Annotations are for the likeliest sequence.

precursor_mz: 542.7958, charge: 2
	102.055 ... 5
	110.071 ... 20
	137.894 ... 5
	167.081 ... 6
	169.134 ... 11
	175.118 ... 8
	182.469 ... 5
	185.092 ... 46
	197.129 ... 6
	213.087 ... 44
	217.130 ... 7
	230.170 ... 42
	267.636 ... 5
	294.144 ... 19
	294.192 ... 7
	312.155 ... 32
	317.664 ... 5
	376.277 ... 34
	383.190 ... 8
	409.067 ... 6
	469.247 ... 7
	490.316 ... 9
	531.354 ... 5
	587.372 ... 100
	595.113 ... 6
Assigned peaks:
376.277 y1
490.316 y2
587.372 y3
213.087 b2
312.155 b3
383.190 b4
294.144 b3-H2O
185.092 a2
169.134 PV-CO internal
197.129 PV internal
230.170 intact tag
Best candidate: DPVADPNK[TMT6plex]
Match confidence: very high
Runners-up: -
Mods: a TMT 6/10/11-plex tag on K8 | Molecular formula: C44[13C]4H78N11[15N]O16 | Precursor mass error: +0.7 ppm | Intensity explained: 79% | Bonds covered: 6 of 7 | Protein match: Nicotinamide phosphoribosyltransferase (NAMPT, P43490) | Species: Homo sapiens | Measured neutral mass: 1083.577 Da

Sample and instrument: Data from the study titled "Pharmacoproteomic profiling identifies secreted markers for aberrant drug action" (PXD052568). Source organism: Homo sapiens. The sample: strain: HepaRG. Digestion was done with trypsin.